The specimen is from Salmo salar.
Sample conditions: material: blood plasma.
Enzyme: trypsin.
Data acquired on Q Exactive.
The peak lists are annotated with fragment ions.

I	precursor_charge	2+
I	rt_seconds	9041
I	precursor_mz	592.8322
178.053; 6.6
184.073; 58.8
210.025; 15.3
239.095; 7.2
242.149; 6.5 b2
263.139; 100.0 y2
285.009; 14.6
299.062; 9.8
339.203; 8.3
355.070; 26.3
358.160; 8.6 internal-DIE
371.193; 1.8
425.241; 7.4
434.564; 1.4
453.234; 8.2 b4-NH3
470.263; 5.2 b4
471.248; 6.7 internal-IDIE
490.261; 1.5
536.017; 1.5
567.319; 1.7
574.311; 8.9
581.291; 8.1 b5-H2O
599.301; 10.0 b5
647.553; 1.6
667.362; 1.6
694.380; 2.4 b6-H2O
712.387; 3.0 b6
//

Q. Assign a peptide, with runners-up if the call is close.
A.
1. QIDIEIPIPF	99%

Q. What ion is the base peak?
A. The identity of the m/z 263.139 peak is y2: the last 2 residues (PF), charge 1+.